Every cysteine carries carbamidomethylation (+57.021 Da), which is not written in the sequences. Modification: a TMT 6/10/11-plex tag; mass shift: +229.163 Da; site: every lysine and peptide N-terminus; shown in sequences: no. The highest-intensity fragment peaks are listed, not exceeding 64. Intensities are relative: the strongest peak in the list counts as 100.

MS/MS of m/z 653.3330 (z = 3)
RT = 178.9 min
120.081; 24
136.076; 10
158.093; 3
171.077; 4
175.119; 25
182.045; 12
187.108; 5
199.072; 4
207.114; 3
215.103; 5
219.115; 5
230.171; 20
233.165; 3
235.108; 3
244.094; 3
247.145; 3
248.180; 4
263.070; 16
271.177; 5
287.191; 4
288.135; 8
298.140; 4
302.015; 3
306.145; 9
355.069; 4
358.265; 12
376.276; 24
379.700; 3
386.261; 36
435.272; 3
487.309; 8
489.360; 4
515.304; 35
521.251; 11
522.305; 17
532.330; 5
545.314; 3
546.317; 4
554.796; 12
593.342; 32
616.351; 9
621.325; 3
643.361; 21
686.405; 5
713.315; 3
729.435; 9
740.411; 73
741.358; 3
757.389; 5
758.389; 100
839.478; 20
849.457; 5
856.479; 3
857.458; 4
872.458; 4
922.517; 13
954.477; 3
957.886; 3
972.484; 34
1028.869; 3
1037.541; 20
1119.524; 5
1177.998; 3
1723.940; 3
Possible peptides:
- GVEQDVDM(+15.99)VFASFIR (confident, 99%)
Chemical formula: C84[13C]4H137N20[15N]O27S
Monoisotopic mass: 1956.9818 Da
Bond coverage: 13 of 14
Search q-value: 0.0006
From protein: Pyruvate kinase PKM (PKM, P14618)
Position in protein: 232-246
Species: Homo sapiens
Cleavage: one end was not made by the enzyme
Order not shown by the fragments: F13-I14
Interpreted peaks: 758.39 b5, 740.41 y6, 386.26 b2, 515.30 b3, 972.48 b7, 593.34 y5, 175.12 y1, 120.08 Imm-F, 643.36 b4, 839.48 y7, 230.17 intact tag, 1037.54 y9-CH4SO, 522.31 y4, 263.07 int DM(+15.99), 922.52 y8-CH4SO, 358.27 a2, 306.15 int FAS, 487.31 a3, 288.14 int FAS-H2O, 215.10 int DV, 271.18 y2-NH3, 1119.52 b8, 219.12 int FA, 187.11 int DV-CO, 857.46 b6, 287.19 b1, 954.48 b7-H2O, 158.09 y1-NH3, 235.11 int SF, 207.11 int SF-CO, 435.27 y3, 247.15 int VF, 741.36 b5-NH3, 244.09 int QD

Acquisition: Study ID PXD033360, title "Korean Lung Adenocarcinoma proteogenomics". Species: Homo sapiens. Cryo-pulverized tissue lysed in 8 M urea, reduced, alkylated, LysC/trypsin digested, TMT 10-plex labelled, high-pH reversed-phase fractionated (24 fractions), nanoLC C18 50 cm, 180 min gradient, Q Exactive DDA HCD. Experimental condition: material: lung tissue; clinical group: never-smoker lung adenocarcinoma without EGFR or ALK alteration; extract: tryptic peptides, high-pH reversed-phase fraction, global proteome; fraction: 14. The peptides come from proteins digested with trypsin. Fragmentation: HCD; instrument: Q Exactive.